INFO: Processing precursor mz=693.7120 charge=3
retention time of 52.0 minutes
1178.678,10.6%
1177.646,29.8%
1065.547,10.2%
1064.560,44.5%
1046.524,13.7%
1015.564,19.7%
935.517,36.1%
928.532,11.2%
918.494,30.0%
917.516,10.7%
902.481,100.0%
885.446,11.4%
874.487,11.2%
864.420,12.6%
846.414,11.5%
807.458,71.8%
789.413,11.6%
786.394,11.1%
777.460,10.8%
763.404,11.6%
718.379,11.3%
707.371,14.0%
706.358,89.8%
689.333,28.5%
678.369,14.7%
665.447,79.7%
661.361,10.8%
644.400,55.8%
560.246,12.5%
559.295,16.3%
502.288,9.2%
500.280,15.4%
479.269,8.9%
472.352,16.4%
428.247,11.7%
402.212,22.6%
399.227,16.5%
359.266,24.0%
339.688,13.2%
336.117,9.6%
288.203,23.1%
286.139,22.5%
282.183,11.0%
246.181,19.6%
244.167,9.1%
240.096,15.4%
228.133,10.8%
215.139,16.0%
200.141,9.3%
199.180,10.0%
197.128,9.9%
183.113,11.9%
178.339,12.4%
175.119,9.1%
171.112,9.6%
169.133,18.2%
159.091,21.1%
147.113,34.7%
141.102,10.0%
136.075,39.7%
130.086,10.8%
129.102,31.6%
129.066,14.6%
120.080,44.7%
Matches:
1. LK(cam)EMFPVIEQYGDILVK, 0.55
2. (cam)-LKEMFPVIEQYGDILVK, 0.30
These differ only in where the modification sits.
Observed mass: 2078.114 Da
Assignments under the best match:
1178.678,10.6% none
1177.646,29.8% y10
1065.547,10.2% none
1064.560,44.5% y9
1046.524,13.7% none
1015.564,19.7% b8
935.517,36.1% y8
928.532,11.2% none
918.494,30.0% y8-NH3
917.516,10.7% y8-H2O
902.481,100.0% b7
885.446,11.4% b7-NH3
874.487,11.2% a7
864.420,12.6% none
846.414,11.5% none
807.458,71.8% y7
789.413,11.6% none
786.394,11.1% b6-NH3
777.460,10.8% none
763.404,11.6% none
718.379,11.3% b11++
707.371,14.0% none
706.358,89.8% b5
689.333,28.5% b5-NH3
678.369,14.7% a5
665.447,79.7% none
661.361,10.8% none
644.400,55.8% y6
560.246,12.5% none
559.295,16.3% b4
502.288,9.2% none
500.280,15.4% none
479.269,8.9% none
472.352,16.4% y4
428.247,11.7% b3
402.212,22.6% b6++
399.227,16.5% int GDIL
359.266,24.0% y3
339.688,13.2% none
336.117,9.6% int YGD
288.203,23.1% none
286.139,22.5% int GDI
282.183,11.0% b2-NH3
246.181,19.6% y2
244.167,9.1% none
240.096,15.4% none
228.133,10.8% none
215.139,16.0% none
200.141,9.3% none
199.180,10.0% none
197.128,9.9% int PV
183.113,11.9% none
178.339,12.4% none
175.119,9.1% none
171.112,9.6% none
169.133,18.2% int PV-CO
159.091,21.1% none
147.113,34.7% y1
141.102,10.0% b2-H2O++
136.075,39.7% imm(Y)
130.086,10.8% y1-NH3
129.102,31.6% y1-H2O
129.066,14.6% none
120.080,44.7% imm(F)

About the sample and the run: This sample is of Mus musculus origin. Sample conditions: material: liver; extract: carbamyl-lysine peptide immunoenrichment. Digested with trypsin. Instrument: Orbitrap Fusion Lumos (fragmentation by HCD).